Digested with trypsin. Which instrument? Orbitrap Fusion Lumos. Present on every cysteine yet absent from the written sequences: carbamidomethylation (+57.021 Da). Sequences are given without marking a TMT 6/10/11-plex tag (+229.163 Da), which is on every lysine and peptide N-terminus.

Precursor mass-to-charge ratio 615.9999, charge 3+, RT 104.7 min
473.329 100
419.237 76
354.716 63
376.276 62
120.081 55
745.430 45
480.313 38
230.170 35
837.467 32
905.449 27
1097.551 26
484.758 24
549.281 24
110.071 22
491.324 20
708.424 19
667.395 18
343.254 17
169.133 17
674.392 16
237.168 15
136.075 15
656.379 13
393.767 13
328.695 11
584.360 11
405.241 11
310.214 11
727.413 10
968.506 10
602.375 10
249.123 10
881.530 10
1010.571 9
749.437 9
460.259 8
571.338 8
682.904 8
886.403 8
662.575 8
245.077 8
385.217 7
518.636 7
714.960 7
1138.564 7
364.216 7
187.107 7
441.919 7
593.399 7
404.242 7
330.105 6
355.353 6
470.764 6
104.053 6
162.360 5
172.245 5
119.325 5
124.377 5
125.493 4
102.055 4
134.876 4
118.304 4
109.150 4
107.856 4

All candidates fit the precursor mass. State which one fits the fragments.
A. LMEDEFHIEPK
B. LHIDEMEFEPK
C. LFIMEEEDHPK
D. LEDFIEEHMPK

Candidate B, LHIDEMEFEPK.

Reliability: 99%
Fragment ions: immonium E 102.06; immonium M 104.05; immonium H 110.07; immonium F 120.08; tag ion 230.17; y_2(2+) 237.17; internal-DE 245.08; b_1 343.25; b_4(2+) 354.72; y_1 376.28; b_5(2+) 419.24; y_2 473.33; b_2 480.31; b_6(2+) 484.76; b_7(2+) 549.28; y_3-18 584.36; b_3 593.40; y_3 602.38; b_4 708.42; y_4 749.44; b_5 837.47; b_6 968.51; b_7 1097.55; y_7 1138.56